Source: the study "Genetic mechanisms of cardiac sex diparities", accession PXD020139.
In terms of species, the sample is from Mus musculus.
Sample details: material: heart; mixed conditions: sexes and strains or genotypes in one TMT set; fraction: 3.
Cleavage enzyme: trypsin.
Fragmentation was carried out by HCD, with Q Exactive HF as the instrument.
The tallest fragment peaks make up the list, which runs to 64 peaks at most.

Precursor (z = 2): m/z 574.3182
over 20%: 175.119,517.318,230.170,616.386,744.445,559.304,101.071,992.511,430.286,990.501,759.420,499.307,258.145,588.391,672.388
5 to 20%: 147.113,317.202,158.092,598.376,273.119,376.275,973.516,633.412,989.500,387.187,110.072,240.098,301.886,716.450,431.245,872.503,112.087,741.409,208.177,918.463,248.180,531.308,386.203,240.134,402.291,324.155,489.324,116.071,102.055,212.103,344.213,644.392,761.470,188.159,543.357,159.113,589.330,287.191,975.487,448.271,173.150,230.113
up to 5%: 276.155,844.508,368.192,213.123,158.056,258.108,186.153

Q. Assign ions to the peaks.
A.
y1 +R 175.119
y5 589.330
b1 +(+229.16)-G 287.191
b2 +G 344.213
b3 +S 431.245
b4 +Q 559.304
b5 +L 672.388
b6 +S 759.420
b8 +VD 973.516
y1-NH3 158.092
y2-NH3 273.119
y4-NH3^2 230.113
b6-H2O 741.409
a4 531.308
a5 644.392
internal-GSQL 386.203
immonium Q 101.071
immonium R-NH3 112.087
tag ion 230.170

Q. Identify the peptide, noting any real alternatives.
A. (+229.16)-GGSQLSVDR (0.99)

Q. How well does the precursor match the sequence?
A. Calc. m/z 574.3171, error +2.0 ppm.

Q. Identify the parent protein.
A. Peroxidasin homolog (Pxdn, Q3UQ28), residues 466 to 474.

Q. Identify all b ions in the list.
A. b1, b2, b3, b4, b5, b6 and b8.

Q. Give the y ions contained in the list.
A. y1 and y5.